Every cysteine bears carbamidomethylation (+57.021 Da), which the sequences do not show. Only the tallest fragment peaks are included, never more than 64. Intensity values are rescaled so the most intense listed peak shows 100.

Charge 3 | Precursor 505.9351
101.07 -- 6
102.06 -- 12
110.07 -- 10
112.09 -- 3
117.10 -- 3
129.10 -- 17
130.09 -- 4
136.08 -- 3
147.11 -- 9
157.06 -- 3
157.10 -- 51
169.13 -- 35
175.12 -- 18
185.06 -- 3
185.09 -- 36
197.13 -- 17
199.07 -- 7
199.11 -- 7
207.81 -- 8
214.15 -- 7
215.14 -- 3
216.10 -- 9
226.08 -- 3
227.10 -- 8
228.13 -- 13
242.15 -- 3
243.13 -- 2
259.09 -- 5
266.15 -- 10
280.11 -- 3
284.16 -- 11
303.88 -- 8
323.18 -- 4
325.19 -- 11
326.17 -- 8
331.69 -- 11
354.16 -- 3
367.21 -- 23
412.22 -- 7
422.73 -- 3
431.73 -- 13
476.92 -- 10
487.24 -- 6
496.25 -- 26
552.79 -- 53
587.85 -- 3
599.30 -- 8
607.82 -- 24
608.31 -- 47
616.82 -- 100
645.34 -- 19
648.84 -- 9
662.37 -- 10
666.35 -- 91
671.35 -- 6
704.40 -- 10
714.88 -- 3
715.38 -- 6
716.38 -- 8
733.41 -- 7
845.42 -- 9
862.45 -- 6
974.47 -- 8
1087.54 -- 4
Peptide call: SPVQLEEAPFSRR
Conf.: 99%
Competing matches: n/a
PTMs: none; Matched intensity: 84%; Protein: Protein phosphatase 1 regulatory subunit 12C (PPP1R12C, Q9BZL4); Protein positions: 407-419; Species: Homo sapiens; Observed mass: 1514.783 Da; Order not shown by the fragments: P9-R12
Fragment annotation:
101.07 -- 6 [imm Q]
102.06 -- 12 [imm E]
110.07 -- 10 [?]
112.09 -- 3 [imm R-NH3]
117.10 -- 3 [?]
129.10 -- 17 [?]
130.09 -- 4 [?]
136.08 -- 3 [?]
147.11 -- 9 [?]
157.06 -- 3 [?]
157.10 -- 51 [a(2)]
169.13 -- 35 [PV-CO internal]
175.12 -- 18 [y(1)]
185.06 -- 3 [?]
185.09 -- 36 [b(2)]
197.13 -- 17 [PV internal]
199.07 -- 7 [?]
199.11 -- 7 [?]
207.81 -- 8 [?]
214.15 -- 7 [QL-CO internal]
215.14 -- 3 [LE-CO internal]
216.10 -- 9 [?]
226.08 -- 3 [?]
227.10 -- 8 [?]
228.13 -- 13 [VQ internal]
242.15 -- 3 [QL internal]
243.13 -- 2 [LE internal]
259.09 -- 5 [EE internal]
266.15 -- 10 [b(3)-H2O]
280.11 -- 3 [?]
284.16 -- 11 [b(3)]
303.88 -- 8 [?]
323.18 -- 4 [y(5)-NH3++]
325.19 -- 11 [PVQ internal]
326.17 -- 8 [?]
331.69 -- 11 [y(5)++]
354.16 -- 3 [?]
367.21 -- 23 [y(6)++]
412.22 -- 7 [b(4)]
422.73 -- 3 [y(7)-H2O++]
431.73 -- 13 [y(7)++]
476.92 -- 10 [y(12)+++]
487.24 -- 6 [y(8)-H2O++]
496.25 -- 26 [y(8)++]
552.79 -- 53 [y(9)++]
587.85 -- 3 [?]
599.30 -- 8 [?]
607.82 -- 24 [y(10)-H2O++]
608.31 -- 47 [y(10)-NH3++]
616.82 -- 100 [y(10)++]
645.34 -- 19 [y(5)-NH3]
648.84 -- 9 [?]
662.37 -- 10 [y(5)]
666.35 -- 91 [y(11)++]
671.35 -- 6 [b(12)++]
704.40 -- 10 [?]
714.88 -- 3 [y(12)++]
715.38 -- 6 [y(12)++ M+1]
716.38 -- 8 [y(6)-NH3]
733.41 -- 7 [y(6)]
845.42 -- 9 [y(7)-NH3]
862.45 -- 6 [y(7)]
974.47 -- 8 [y(8)-NH3]
1087.54 -- 4 [y(9)-NH3]

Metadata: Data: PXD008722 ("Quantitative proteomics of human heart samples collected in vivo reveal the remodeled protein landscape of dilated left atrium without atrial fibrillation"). Derived from Homo sapiens. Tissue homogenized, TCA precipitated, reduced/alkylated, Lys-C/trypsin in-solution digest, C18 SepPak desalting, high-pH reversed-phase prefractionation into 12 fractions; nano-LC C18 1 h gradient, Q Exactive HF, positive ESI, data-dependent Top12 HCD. Recorded for this sample: material: right atrium biopsy; clinical group: mitral valve regurgitation; fraction: 12. Digestion: trypsin. Precursors were fragmented using HCD.